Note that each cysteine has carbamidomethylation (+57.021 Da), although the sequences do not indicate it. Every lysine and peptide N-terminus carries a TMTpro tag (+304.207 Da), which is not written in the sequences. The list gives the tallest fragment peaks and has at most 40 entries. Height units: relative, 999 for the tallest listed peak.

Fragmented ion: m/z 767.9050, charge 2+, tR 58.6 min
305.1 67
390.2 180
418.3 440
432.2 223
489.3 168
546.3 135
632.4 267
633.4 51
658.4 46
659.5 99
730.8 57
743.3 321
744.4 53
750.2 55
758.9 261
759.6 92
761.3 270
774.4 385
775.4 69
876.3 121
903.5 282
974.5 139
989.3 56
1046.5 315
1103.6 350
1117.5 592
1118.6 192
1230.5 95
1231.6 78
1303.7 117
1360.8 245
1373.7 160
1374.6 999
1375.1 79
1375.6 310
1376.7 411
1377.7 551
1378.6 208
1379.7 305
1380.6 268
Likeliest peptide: LAGLDEAEQER
Match confidence: 99%
Modifications: only the fixed ones; Molecular formula: C58[13C]7H108N16[15N]2O24; Explained intensity: 54%; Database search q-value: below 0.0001; Precursor neutral mass: 1533.795 Da
Fragment ions: 390.2 a1+, 418.3 b1+, 432.2 y3+, 489.3 b2+, 546.3 b3+, 632.4 y5+, 633.4 y5+ M+1, 659.5 b4+, 758.9 prec-H2O++, 761.3 y6+, 774.4 b5+, 775.4 b5+ M+1, 876.3 y7+, 903.5 b6+, 974.5 b7+, 989.3 y8+, 1046.5 y9+, 1103.6 b8+, 1117.5 y10+, 1118.6 y10+ M+1, 1231.6 b9+, 1360.8 b10+

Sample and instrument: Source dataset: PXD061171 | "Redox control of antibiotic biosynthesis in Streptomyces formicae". Species of origin: Streptomyces formicae. Sample details: material: whole-cell biomass; medium: SFM agar; time: 5 days growth. The peptides result from digestion with trypsin. Fragmentation: CID; instrument: Orbitrap Eclipse. Fragment masses are of low resolution, good to about 0.5 m/z.